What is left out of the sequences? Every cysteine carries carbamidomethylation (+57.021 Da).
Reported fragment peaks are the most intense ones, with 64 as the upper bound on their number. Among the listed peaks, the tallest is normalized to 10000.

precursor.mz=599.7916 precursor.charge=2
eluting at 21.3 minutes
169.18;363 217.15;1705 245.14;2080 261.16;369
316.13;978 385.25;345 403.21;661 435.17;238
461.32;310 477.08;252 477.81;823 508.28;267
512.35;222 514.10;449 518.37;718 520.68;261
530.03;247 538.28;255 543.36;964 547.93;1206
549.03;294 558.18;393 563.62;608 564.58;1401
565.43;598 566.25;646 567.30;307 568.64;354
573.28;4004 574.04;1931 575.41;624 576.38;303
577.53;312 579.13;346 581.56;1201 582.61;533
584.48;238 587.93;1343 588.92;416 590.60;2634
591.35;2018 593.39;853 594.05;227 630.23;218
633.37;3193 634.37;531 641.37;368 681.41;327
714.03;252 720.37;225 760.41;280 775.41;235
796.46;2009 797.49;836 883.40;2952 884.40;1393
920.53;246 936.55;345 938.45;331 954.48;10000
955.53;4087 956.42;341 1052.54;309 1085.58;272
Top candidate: LMASYDGTVNK [very high, 99%]
Modifications: none
Formula: C51H83N13O18S
Theoretical neutral mass: 1197.5700 Da
Precursor error: -1.1 ppm
Intensity explained: 63%
Protein match: Ribosomal RNA small subunit methyltransferase F (rsmF, A0A6N3EL79)
Position in protein: 23-33
Taxon: Eubacterium limosum
Explained peaks: 217.15 = a2, 245.14 = b2, 261.16 = y2, 316.13 = b3, 385.25 = b4-H2O, 403.21 = b4, 461.32 = y4, 477.81 = y9++, 518.37 = y5, 538.28 = a5, 543.36 = y10++, 566.25 = b5, 567.30 = b5 13C, 590.60 = precursor-H2O++, 633.37 = y6, 634.37 = y6 13C, 681.41 = b6, 720.37 = b7-H2O, 796.46 = y7, 797.49 = y7 13C, 883.40 = y8, 884.40 = y8 13C, 920.53 = b9-H2O, 936.55 = y9-H2O, 938.45 = b9, 954.48 = y9, 955.53 = y9 13C, 1052.54 = b10, 1085.58 = y10

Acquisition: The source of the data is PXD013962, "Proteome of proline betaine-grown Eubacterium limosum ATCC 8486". Derived from Eubacterium limosum. Experimental condition: strain: ATCC 8486; material: cells; medium: defined medium with 50 mM proline betaine; treatment: growth substrate proline betaine. The protein sample was treated with trypsin for digestion. Spectra were acquired on Orbitrap Fusion. MS2 resolution: low (0.5 m/z tolerance).